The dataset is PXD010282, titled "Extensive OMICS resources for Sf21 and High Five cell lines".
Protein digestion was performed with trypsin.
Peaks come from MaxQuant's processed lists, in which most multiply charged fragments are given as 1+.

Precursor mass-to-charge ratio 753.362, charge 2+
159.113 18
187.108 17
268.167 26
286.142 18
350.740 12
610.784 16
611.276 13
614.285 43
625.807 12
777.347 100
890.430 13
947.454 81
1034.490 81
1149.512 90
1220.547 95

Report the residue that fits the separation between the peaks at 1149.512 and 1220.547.
A gap of 71.035 fits alanine (A), residue mass 71.037.

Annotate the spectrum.
614.285: y5 | 777.347: y6 +Y | 890.430: y7 +L | 947.454: y8 +G | 1034.490: y9 +S | 1149.512: y10 +D | 1220.547: y11 +A | 610.784: y11^2 | 187.108: b2 +VS | 268.167: b3-18 | 159.113: a2 | 286.142: VAD internal

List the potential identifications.
VSVADSGLYAC[Carbamidomethyl]HAR - confident